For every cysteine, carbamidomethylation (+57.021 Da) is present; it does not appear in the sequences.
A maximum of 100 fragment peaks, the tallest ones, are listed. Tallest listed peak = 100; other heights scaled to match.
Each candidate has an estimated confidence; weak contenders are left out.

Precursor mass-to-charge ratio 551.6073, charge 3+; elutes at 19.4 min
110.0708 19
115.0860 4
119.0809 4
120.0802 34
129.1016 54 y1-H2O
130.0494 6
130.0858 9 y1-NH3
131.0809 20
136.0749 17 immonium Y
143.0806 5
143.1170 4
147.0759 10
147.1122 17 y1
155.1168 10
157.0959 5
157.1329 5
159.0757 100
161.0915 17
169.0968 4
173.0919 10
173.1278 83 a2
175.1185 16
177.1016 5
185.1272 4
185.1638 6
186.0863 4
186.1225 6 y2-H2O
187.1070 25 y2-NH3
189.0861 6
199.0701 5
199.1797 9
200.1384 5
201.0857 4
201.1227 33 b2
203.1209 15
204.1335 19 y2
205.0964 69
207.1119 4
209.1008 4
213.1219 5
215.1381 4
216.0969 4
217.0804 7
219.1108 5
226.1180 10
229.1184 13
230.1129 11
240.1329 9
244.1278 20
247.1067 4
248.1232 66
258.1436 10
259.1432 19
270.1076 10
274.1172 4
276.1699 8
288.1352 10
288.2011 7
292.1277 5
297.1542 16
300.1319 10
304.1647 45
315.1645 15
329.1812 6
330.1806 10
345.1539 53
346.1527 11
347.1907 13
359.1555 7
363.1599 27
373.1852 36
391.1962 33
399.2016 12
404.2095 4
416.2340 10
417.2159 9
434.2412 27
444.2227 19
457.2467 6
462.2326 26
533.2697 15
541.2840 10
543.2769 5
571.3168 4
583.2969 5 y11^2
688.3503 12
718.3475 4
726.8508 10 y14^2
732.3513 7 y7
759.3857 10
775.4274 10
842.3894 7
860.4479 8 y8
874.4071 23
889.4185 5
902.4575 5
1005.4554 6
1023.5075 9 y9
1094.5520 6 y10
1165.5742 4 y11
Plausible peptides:
1) SIDTAAAYKNEEGVGK (prob. 99%)
Elemental formula: C70H113N19O27
Calculated mass: 1651.8053 Da
Error: -3.2 ppm
Intensity explained: 21%
Cleavages seen: 8 of 15

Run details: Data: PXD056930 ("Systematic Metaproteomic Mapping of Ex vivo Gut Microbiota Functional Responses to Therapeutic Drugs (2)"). The sample: organism: human gut metagenome; material: feces (ex vivo cultured gut microbiota). Digestion enzyme: trypsin. The measurements used Orbitrap Exploris 480 as the mass spectrometer and HCD for fragmentation.